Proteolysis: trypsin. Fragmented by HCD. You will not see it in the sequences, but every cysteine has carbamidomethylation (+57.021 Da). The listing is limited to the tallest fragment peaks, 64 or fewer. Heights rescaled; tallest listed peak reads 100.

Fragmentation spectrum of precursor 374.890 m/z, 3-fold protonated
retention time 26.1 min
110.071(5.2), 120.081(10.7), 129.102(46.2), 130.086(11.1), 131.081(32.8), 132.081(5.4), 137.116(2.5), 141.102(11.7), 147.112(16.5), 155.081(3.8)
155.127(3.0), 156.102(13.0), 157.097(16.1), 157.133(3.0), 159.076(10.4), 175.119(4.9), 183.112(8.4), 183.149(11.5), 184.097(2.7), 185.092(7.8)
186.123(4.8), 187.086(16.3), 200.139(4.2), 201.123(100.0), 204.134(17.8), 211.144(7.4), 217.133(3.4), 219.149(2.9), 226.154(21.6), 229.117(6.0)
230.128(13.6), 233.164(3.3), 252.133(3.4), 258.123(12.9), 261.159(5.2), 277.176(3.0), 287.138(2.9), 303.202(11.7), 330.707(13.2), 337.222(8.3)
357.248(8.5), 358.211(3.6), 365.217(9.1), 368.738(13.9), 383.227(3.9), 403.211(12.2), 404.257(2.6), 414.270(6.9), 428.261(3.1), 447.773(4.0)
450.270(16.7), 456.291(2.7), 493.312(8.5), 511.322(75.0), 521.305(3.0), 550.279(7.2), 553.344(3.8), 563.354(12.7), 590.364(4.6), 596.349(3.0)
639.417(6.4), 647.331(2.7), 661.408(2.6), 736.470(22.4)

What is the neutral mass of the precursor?
1121.648 Da, which is the difference m/z − 1.00728 multiplied by 3.

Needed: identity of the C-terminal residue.
K (lysine).

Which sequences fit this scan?
DISAPKPGPLK
Estimated confidence: fairly high, 90%

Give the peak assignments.
| m/z | ion |
|---|---|
| 201.123 | a2 |
| 511.322 | y5 |
| 129.102 | y1-H2O |
| 736.470 | y7 |
| 147.112 | y1 |
| 368.738 | y7(2+) |
| 130.086 | y1-NH3 |
| 365.217 | int PGPL |
| 357.248 | y3 |
| 414.270 | y4 |
| 639.417 | y6 |
| 229.117 | b2 |
| 590.364 | int PKPGPL |
| 447.773 | y9(2+) |
| 252.133 | int PGP |
| 404.257 | y8(2+) |